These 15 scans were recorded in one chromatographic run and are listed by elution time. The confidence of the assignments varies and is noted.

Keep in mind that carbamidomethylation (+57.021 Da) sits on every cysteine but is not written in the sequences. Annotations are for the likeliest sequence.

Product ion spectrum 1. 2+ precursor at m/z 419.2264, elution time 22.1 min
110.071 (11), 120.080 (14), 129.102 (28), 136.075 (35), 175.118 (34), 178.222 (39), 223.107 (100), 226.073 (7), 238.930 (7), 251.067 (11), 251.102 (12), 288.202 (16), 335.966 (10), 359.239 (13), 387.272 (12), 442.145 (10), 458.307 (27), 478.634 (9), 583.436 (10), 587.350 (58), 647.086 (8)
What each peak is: 175.12: y1; 288.20: y2; 387.27: y3; 458.31: y4; 587.35: y5; 251.10: b2; 223.11: a2; 136.08: Y immonium
Best candidate: SYEAVIR
How sure: 90%
Monoisotopic mass: 836.4392 Da | Intensity explained: 63% | Cleavages seen: 5 of 6 | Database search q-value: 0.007

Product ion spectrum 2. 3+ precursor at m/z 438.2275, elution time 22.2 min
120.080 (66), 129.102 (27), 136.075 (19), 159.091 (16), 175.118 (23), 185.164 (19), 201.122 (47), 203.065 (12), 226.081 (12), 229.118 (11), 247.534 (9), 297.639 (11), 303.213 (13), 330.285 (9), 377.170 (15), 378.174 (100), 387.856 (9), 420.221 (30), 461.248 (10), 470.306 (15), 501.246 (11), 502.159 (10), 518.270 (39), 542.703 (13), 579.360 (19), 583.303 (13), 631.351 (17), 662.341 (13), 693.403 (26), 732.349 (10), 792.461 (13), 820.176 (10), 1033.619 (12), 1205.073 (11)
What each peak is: 175.12: y1; 303.21: y2; 579.36: y4; 693.40: y5; 583.30: y10++; 120.08: F immonium; 136.08: Y immonium
Best candidate: FSDNGVNYIKR
How sure: 95%
Monoisotopic mass: 1311.6571 Da | Intensity explained: 26% | Cleavages seen: 5 of 10 | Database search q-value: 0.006

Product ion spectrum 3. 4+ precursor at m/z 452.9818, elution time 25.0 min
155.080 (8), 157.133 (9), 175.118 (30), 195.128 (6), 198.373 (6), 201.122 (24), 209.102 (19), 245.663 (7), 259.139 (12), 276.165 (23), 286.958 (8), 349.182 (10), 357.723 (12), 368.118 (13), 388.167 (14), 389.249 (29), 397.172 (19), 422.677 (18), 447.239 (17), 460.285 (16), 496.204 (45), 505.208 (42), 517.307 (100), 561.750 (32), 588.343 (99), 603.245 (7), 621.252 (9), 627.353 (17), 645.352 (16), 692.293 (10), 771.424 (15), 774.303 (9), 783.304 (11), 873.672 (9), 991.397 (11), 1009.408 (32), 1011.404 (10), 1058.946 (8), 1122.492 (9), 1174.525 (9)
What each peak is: 175.12: y1; 389.25: y3; 195.13: y3++; 517.31: y4; 1122.49: b9; 561.75: b9++
Best candidate: TRMRCM[Oxidation]AQAIGQTLR
How sure: 25%
Not ruled out: TRM[Oxidation]RCMAQAIGQTLR - 20%
Localization is not certain.

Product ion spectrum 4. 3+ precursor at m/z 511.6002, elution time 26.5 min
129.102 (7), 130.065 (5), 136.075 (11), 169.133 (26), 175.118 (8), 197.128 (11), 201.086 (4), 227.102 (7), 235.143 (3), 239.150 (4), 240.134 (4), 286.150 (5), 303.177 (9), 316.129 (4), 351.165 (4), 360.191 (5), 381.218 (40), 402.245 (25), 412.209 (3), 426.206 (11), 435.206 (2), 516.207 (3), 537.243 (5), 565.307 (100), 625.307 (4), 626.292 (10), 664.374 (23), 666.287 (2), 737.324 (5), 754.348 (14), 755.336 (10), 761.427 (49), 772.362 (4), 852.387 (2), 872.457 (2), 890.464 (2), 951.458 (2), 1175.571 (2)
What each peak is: -
Best candidate: unknown

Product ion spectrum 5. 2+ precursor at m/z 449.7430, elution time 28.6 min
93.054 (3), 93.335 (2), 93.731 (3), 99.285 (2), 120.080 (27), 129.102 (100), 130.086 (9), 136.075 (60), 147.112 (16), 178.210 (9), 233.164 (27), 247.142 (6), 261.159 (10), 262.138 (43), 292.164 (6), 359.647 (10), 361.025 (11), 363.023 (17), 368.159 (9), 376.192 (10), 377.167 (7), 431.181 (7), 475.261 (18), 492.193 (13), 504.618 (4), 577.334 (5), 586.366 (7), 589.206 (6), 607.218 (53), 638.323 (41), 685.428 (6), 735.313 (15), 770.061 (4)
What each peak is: 376.19: y3; 475.26: y4; 638.32: y5; 261.16: b2; 233.16: a2; 120.08: F immonium; 136.08: Y immonium
Best candidate: FLYVSNR
How sure: 45%

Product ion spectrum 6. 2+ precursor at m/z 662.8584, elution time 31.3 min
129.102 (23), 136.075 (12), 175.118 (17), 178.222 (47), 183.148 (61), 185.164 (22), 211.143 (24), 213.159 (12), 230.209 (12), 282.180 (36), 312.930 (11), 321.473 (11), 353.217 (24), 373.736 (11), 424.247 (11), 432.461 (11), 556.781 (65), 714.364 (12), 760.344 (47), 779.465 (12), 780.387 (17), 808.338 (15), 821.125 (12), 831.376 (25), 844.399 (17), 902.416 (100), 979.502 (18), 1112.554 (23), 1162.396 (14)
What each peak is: 175.12: y1; 760.34: y6; 831.38: y7; 902.42: y8; 1112.55: y10; 556.78: y10++; 213.16: b2; 185.16: a2; 183.15: int. PI-CO; 211.14: int. PI; 282.18: int. PIA; 353.22: int. PIAA
Best candidate: IVPIAAPTEEER
How sure: 90%
Monoisotopic mass: 1323.7034 Da | Intensity explained: 63% | Cleavages seen: 5 of 11 | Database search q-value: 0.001

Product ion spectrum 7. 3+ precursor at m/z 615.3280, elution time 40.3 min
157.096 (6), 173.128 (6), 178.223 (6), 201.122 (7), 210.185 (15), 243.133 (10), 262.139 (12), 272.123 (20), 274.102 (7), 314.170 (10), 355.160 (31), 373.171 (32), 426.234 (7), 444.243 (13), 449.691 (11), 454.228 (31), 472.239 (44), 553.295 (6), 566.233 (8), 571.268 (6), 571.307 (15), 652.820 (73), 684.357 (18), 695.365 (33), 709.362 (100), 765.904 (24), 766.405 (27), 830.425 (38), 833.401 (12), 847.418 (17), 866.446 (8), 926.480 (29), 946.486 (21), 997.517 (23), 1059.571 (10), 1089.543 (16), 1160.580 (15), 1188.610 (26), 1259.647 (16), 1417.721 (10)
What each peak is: 652.82: y11++; 766.41: y13++; 830.43: y14++; 571.27: y5-H2O
Best candidate: LAQARLRLDSMSPEEK
How sure: 50%

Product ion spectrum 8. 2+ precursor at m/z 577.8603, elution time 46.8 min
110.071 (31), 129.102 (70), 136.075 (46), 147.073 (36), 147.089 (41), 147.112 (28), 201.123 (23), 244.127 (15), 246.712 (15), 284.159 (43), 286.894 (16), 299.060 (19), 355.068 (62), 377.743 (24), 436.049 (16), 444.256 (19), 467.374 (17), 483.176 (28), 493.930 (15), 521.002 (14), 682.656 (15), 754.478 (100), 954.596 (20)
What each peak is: 147.11: y1; 754.48: y7; 377.74: y7++; 954.60: y9; 201.12: b2; 129.10: y1-H2O; 284.16: b3-H2O
Best candidate: LSTVPNIIGIK
How sure: 80%

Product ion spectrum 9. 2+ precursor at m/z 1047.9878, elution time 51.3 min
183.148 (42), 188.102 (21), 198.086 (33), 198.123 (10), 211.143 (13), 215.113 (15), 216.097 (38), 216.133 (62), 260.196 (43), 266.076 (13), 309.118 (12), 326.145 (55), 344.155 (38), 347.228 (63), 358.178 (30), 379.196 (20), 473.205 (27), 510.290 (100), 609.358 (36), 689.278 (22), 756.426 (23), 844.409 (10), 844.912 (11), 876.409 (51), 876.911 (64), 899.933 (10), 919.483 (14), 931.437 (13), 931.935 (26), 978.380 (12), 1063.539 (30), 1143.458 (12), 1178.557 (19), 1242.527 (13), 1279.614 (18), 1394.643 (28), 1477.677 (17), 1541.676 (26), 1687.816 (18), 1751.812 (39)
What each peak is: -
Best candidate: no peptide assigned

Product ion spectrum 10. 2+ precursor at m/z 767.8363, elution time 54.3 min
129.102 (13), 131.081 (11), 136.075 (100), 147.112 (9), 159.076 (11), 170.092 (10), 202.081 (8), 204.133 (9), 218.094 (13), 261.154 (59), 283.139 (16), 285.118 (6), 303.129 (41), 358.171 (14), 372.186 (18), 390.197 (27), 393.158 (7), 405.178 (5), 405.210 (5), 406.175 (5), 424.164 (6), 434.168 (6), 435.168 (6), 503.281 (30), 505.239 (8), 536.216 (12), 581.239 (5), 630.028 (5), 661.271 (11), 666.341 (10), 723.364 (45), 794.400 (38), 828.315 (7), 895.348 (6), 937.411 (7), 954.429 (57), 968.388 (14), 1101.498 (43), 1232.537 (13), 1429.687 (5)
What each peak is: 147.11: y1; 204.13: y2; 261.15: y3; 390.20: y4; 129.10: y1-H2O; 372.19: y4-H2O; 136.08: Y immonium
Best candidate: ELYADTHEDAEGGK
How sure: 60%

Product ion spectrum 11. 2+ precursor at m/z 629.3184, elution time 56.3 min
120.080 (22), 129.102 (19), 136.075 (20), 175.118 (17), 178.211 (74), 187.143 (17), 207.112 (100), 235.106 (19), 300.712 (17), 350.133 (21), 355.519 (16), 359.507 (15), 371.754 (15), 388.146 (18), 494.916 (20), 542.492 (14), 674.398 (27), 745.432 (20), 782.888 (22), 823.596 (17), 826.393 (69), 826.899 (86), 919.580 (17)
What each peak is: 175.12: y1; 674.40: y6; 745.43: y7; 235.11: b2; 350.13: b3; 207.11: a2; 120.08: F immonium; 136.08: Y immonium
Best candidate: SFDYAAAMILR
How sure: 90%
Monoisotopic mass: 1256.6223 Da | Intensity explained: 36% | Cleavages seen: 5 of 10 | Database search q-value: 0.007

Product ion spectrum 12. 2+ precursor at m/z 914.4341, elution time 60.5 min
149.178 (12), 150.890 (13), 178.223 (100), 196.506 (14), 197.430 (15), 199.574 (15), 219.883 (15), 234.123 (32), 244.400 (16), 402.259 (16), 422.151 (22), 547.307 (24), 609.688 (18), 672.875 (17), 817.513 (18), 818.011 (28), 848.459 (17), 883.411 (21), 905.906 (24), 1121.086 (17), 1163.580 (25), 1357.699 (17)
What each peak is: 848.46: y8; 1163.58: y10; 422.15: b3; 234.12: a2; 905.91: p-NH3++
Best candidate: NFCAATWETTIDALSK
How sure: 60%

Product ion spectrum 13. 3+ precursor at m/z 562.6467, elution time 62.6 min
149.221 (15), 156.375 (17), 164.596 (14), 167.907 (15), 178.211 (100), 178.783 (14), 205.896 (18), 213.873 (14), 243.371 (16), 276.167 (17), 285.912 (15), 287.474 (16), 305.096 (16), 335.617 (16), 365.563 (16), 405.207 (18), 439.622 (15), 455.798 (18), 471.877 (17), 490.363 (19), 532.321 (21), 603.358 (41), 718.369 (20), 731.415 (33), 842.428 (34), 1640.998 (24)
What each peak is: 532.32: y4; 603.36: y5; 731.42: y6; 842.43: b7
Best candidate: DQIKDEIIQAFLPR
How sure: 90%
Monoisotopic mass: 1684.9148 Da | Intensity explained: 22% | Cleavages seen: 4 of 13 | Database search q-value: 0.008

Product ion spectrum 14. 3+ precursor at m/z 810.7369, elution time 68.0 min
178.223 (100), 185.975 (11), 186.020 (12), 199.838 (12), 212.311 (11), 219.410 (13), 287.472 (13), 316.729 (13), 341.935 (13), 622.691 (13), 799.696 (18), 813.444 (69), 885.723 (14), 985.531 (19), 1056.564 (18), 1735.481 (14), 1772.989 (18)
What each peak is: 813.44: y7; 985.53: y9; 1056.56: y10
Best candidate: MNPDQGISAAEFIATAPVEEIAR
How sure: 60%

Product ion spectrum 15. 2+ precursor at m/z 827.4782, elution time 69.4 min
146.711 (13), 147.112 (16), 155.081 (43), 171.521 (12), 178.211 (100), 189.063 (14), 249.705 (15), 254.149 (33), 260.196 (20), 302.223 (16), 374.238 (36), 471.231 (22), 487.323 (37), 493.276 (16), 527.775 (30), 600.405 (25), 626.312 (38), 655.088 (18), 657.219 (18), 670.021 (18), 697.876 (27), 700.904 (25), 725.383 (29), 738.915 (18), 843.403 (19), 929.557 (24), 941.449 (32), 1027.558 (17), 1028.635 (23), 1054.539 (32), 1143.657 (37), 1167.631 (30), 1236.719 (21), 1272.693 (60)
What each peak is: 147.11: y1; 260.20: y2; 600.41: y6; 487.32: y9++; 941.45: b10; 471.23: b10++; 1054.54: b11; 527.78: b11++; 697.88: b15++; 374.24: int. LFL
Best candidate: HAMGAGVGLFLGLIGLK
How sure: 80%
Not ruled out: HAMGAGVGLFLLGIGLK - 10%
These differ by one swap of neighbours.

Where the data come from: Protein cleavage by trypsin. These are HCD spectra acquired on Orbitrap Fusion Lumos.